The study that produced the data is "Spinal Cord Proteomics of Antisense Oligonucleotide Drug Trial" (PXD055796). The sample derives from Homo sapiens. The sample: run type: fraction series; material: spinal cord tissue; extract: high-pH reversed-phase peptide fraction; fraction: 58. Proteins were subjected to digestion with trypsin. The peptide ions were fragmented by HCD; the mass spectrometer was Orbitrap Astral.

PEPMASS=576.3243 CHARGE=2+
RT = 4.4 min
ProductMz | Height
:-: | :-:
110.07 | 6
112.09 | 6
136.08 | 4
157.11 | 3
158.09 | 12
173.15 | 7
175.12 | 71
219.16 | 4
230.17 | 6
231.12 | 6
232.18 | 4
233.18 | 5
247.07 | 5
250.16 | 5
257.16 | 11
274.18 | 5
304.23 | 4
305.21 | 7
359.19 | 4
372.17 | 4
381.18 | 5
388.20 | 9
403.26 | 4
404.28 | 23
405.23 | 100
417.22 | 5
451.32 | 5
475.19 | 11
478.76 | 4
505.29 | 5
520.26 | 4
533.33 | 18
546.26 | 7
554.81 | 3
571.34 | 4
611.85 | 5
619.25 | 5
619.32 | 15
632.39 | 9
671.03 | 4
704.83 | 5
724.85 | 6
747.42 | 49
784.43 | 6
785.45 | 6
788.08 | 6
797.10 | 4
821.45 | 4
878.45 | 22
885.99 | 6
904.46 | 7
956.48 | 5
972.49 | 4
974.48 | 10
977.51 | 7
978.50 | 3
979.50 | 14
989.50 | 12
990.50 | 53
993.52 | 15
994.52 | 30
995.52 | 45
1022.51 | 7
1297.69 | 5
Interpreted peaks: 175.12: y1+ +R; 274.18: y2+ +V; 405.23: y3+ +M; 520.26: y4+ +D; 619.32: y5+ +V; 404.28: b1+ +(tmtpro)-V; 533.33: b2+ +E; 632.39: b3+ +V; 747.42: b4+ +D; 878.45: b5+ +M; 157.11: y1-H2O+; 158.09: y1-NH3+; 257.16: y2-NH3+; 388.20: y3-NH3+; 231.12: internal MV; 247.07: internal DM; 475.19: internal EVDM; 112.09: immonium R-NH3; 305.21: tag ion
Matches:
- (tmtpro)-VEVDMVR	90%
- (tmtpro)-DLVDMVR	10%
More than one sequence is compatible with the scan.
Modifications: a TMTpro tag on the N-terminus; Chemical formula: C43[13C]7H87N11[15N]2O15S; Calculated monoisotopic mass: 1150.6341 Da; Cleavages seen: 6 of 6; Organism: Homo sapiens; Order not fixed by the main ion series: none